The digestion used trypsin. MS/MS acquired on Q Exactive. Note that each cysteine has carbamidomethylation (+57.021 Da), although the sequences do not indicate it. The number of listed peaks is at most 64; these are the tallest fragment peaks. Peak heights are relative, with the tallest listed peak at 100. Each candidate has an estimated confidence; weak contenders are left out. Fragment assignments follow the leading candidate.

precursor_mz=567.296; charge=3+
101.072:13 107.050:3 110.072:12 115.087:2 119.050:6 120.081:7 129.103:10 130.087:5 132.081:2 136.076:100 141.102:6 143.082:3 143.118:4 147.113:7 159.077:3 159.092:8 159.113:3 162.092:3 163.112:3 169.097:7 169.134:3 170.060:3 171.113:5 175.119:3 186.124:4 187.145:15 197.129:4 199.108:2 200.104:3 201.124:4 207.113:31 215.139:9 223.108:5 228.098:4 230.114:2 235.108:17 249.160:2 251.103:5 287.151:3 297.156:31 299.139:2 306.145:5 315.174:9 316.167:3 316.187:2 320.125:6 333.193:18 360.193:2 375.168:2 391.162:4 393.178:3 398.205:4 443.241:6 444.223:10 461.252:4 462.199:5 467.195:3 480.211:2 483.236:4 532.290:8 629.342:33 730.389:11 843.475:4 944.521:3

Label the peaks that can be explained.
147.113: y1 | 333.193: y2 | 461.252: y3 | 532.290: y4 | 629.342: y5 | 315.174: y5^2 | 730.389: y6 | 843.475: y7 | 944.521: y8 | 235.108: b2 | 306.145: b3 | 393.178: b4 | 480.211: b5 | 129.103: y1-H2O | 130.087: y1-NH3 | 316.167: y2-NH3 | 443.241: y3-H2O | 444.223: y3-NH3 | 375.168: b4-H2O | 462.199: b5-H2O | 207.113: a2 | 115.087: internal-AA-CO | 141.102: internal-PA-CO | 143.082: internal-AA | 159.077: internal-AS | 169.097: internal-PA | 171.113: internal-TP-CO | 187.145: internal-LT-CO | 197.129: internal-LT-H2O | 199.108: internal-TP | 200.104: internal-AQ | 215.139: internal-LT | 223.108: internal-SY-CO | 230.114: internal-AAS | 251.103: internal-SY | 297.156: internal-PAQ | 316.187: internal-TLT | 398.205: internal-TPAQ | 483.236: internal-PAQW | 101.072: imm Q | 136.076: imm Y | 159.092: imm W

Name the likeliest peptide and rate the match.
  YAASSYLTLTPAQWK, probability 0.99